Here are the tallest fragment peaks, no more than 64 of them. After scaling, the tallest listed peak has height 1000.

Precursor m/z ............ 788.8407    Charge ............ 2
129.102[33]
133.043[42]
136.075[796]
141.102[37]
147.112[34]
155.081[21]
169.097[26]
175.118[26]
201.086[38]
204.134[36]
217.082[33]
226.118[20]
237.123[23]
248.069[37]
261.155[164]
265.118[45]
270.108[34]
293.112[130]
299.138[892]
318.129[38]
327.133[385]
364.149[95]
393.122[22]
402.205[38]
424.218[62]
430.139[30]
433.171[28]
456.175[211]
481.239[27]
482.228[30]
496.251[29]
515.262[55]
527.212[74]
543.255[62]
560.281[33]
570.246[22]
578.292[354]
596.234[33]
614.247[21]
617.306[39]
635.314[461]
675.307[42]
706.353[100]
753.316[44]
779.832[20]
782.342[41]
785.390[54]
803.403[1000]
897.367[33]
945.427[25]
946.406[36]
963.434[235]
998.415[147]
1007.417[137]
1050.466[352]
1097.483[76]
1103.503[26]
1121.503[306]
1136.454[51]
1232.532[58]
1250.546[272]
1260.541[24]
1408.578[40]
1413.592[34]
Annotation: y9 (803.403), a2 (299.138), immonium Y (136.075), y7 (635.314), b2 (327.133), y6 (578.292), y11 (1050.466), y12 (1121.503), y13 (1250.546), y10 (963.434), b3 (456.175), y3 (261.155), internal-YE (293.112), y8 (706.353), internal-YEA (364.149), b4 (527.212), y4 (424.218), internal-PAGPGY (543.255), y13-H2O (1232.532), internal-YE-CO (265.118), immonium C(cam) (133.043), y9^2 (402.205), internal-EA (201.086), internal-PA-CO (141.102), internal-SC[Carbamidomethyl] (248.069), y2 (204.134), y10-NH3 (946.406), y1 (147.112), b5-H2O (596.234), y1-H2O (129.102), y5 (481.239), internal-PA (169.097), internal-GP (155.081), b5 (614.247), internal-PAG (226.118), p-H2O^2 (779.832)
Interpretation: YYEASC[Carbamidomethyl]PAGPGYGGK (prob. 0.99)
Molecular formula: C70H97N17O23S
Calculated monoisotopic mass: 1575.6664 Da
Matched intensity: 84%
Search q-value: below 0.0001
Organism: Canis lupus
Neutral mass: 1575.667 Da

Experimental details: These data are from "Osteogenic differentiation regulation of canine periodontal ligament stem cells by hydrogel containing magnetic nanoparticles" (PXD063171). Sampled organism(s): Canis lupus lupus. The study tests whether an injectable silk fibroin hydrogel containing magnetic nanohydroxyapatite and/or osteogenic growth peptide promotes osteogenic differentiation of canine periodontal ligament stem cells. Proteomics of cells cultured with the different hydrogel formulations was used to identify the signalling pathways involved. Conditions of this sample: material: periodontal ligament stem cells. Enzymatic digestion was performed using trypsin. The peptides were measured on Q Exactive.